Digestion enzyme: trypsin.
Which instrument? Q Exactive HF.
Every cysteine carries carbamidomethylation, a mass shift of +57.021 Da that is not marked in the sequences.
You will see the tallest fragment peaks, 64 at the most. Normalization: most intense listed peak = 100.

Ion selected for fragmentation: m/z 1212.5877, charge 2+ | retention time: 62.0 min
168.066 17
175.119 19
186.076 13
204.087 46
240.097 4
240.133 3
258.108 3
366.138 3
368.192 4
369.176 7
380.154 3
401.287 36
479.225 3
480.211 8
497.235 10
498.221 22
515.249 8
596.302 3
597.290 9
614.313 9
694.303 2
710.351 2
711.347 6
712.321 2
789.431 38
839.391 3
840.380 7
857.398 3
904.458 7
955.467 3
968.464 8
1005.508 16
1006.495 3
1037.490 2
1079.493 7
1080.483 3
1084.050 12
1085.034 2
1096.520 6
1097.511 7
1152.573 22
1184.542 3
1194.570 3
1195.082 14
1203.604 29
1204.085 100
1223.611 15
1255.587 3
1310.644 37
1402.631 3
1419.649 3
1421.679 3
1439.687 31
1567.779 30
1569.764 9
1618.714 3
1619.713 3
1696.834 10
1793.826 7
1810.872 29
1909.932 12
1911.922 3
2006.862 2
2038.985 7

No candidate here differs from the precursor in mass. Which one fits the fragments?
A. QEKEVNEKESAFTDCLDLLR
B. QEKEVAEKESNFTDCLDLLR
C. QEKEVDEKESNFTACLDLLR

A, namely QEKEVNEKESAFTDCLDLLR.

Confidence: secure
Fragment assignments: 1204.09 [p-NH3++] | 789.43 [y6] | 1310.64 [y11] | 401.29 [y3] | 1439.69 [y12] | 1567.78 [y13] | 1203.60 [p-H2O++] | 1810.87 [y15] | 1152.57 [y9] | 498.22 [b4-NH3] | 175.12 [y1] | 1005.51 [y8] | 1223.61 [y10] | 1084.05 [y18++] | 1909.93 [y16] | 1696.83 [y14] | 497.24 [b4-H2O] | 597.29 [b5-NH3] | 614.31 [b5] | 515.25 [b4] | 968.46 [b8-NH3] | 1097.51 [b9-NH3] | 840.38 [b7-NH3] | 1793.83 [y15-NH3] | 2038.99 [y17] | 904.46 [y7] | 369.18 [b3-NH3] | 711.35 [y12-H2O++] | 1096.52 [b9-H2O] | 240.10 [b2-H2O] | 368.19 [b3-H2O] | 596.30 [b5-H2O] | 1619.71 [b14-NH3 13C] | 1184.54 [b10-NH3] | 857.40 [b7] | 955.47 [y16++] | 1618.71 [b14-NH3] | 1255.59 [b11-NH3] | 1402.63 [b12-NH3] | 1421.68 [y12-H2O] | 258.11 [b2] | 839.39 [b7-H2O] | 2006.86 [b17-NH3] | 710.35 [b12++]